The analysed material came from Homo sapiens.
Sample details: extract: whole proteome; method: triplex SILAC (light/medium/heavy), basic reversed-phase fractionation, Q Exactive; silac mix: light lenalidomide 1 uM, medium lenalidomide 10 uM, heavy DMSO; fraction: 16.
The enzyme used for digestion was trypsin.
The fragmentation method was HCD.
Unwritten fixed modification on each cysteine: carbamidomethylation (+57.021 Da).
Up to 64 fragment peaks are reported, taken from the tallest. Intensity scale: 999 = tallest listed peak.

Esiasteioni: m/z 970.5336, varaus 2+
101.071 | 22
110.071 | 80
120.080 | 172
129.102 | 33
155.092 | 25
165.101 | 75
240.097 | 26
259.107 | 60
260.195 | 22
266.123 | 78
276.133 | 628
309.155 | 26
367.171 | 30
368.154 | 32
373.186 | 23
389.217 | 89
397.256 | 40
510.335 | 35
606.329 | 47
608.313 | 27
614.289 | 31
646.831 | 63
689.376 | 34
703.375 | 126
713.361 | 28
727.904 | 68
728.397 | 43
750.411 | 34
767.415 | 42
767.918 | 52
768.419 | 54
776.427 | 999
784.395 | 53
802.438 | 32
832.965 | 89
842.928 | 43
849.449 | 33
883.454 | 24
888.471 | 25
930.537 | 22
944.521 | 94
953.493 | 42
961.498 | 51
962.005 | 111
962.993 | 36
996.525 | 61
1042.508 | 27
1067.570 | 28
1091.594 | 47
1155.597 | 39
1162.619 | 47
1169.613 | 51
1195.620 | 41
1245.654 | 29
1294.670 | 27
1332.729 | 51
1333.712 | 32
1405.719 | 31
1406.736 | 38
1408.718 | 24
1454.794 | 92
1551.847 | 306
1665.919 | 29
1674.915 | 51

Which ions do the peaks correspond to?
y13++ (776.427); b2+ (276.133); y13+ (1551.847); imm F (120.080); y12+ (1454.794); b3+ (389.217); y14++ (832.965); imm H (110.071); y12++ (727.904); b2-NH3+ (259.107); y13-NH3++ isotope (768.419); y13-NH3++ (767.918); y13-H2O++ (767.415); y3+ (397.256); y4+ (510.335); y1-H2O+ (129.102); y6+ (802.438); int. PPN (309.155); b15-H2O++ (888.471); y2+ (260.195); imm Q (101.071); y7+ (930.537)

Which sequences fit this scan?
1) FQIPPNAELKYELHLK	confident

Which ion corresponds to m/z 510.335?
m/z 510.335 is y4+: the last 4 residues (LHLK), charge 1+.

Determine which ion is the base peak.
It is y13++ at m/z 776.427: the last 13 residues (PPNAELKYELHLK), charge 2+.